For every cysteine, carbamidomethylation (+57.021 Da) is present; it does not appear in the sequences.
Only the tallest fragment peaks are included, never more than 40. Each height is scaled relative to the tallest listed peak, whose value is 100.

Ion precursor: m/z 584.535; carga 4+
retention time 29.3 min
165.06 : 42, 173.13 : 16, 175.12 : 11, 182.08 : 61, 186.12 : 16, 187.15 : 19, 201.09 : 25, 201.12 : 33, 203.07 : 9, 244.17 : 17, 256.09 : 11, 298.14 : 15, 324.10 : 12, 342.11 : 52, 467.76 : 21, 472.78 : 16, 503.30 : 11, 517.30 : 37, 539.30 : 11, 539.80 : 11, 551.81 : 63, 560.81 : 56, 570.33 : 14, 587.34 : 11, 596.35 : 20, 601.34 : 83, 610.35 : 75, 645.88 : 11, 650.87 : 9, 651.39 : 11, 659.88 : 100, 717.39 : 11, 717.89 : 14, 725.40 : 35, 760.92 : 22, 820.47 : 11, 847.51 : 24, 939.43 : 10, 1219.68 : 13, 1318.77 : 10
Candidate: LSGKPTHVNVSVVMAEADGTCY - 0.99
Modified residues: only the fixed ones
Calculated mass: 2334.0984 Da
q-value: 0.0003
Neutral mass: 2334.111 Da
Order not fixed by the main ion series: L1-S2, G3-V8, E16-T20
Marked peaks: 182.08 -> y1 | 342.11 -> y2 | 201.12 -> b2 | 820.47 -> b8 | 467.76 -> b9²⁺ | 517.30 -> b10²⁺ | 560.81 -> b11²⁺ | 1219.68 -> b12 | 610.35 -> b12²⁺ | 659.88 -> b13²⁺ | 725.40 -> b14²⁺ | 760.92 -> b15²⁺ | 324.10 -> y2-H2O | 551.81 -> b11-H2O²⁺ | 601.34 -> b12-H2O²⁺ | 650.87 -> b13-H2O²⁺ | 173.13 -> a2 | 186.12 -> internal-GK | 201.09 -> internal-AE

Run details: The sample was obtained from Equus caballus. The sample: material: airway mucus from bronchoalveolar lavage fluid; extract: Alcian Blue precipitated mucus pellet, FASP tryptic digest. Digestion was done with trypsin. Instrument: Q Exactive HF; fragmentation: HCD.